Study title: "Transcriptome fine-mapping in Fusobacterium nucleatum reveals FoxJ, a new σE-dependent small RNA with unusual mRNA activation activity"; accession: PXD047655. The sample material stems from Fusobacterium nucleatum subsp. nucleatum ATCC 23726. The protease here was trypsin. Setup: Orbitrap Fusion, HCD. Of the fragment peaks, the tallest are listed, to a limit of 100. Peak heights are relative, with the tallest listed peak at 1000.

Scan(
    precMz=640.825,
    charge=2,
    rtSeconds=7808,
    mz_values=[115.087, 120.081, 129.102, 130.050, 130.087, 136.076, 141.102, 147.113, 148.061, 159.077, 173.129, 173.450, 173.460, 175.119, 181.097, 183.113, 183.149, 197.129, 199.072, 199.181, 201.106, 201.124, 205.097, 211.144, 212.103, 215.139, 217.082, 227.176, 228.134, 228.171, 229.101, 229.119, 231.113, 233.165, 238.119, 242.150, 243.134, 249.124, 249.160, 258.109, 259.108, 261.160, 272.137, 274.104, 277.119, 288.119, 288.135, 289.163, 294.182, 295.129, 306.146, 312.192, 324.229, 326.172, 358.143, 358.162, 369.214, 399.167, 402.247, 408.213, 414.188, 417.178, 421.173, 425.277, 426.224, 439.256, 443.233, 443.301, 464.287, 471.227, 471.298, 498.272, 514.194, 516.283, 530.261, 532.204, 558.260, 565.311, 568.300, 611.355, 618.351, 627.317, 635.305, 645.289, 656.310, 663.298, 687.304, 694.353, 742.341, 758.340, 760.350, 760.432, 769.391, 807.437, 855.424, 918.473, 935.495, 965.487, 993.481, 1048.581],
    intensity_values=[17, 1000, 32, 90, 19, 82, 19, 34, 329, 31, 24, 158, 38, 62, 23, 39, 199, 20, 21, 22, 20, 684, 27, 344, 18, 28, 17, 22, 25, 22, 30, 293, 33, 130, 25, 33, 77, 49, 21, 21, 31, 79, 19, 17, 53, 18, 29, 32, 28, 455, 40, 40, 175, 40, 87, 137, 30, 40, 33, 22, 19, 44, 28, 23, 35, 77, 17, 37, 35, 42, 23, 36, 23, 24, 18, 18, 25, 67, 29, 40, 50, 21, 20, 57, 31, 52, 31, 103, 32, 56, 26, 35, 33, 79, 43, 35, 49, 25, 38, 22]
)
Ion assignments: 120.081 Imm-F | 130.050 y(1)-H2O | 148.061 y(1) | 159.077 internal GT | 183.149 internal PL-CO | 199.181 internal LL-CO | 201.124 a(2) | 205.097 internal FG | 211.144 internal PL | 215.139 internal LE-CO | 227.176 internal LL | 229.119 b(2) | 233.165 internal LF-CO | 243.134 internal LE | 261.160 internal LF | 277.119 y(2)-H2O | 288.135 internal FGT-H2O | 294.182 internal TPL-H2O | 295.129 y(2) | 306.146 internal FGT | 312.192 internal TPL | 324.229 internal PLL | 358.162 b(3) | 369.214 internal GTPL | 408.213 y(3) | 425.277 internal TPLL | 471.298 internal PLLF | 618.351 y(5) | 635.305 a(6) | 645.289 b(6)-H2O | 663.298 b(6) | 742.341 b(7)-H2O | 760.350 b(7) | 855.424 b(8)-H2O
Putative IDs:
1. DLEFGTPLLFE: 0.99
Modified residues: none | Molecular formula: C61H89N11O19 | Theoretical neutral mass: 1279.6336 Da | Intensity explained: 66% | Taxon: Fusobacterium nucleatum | Order taken from the database: D1-L2, F4-T6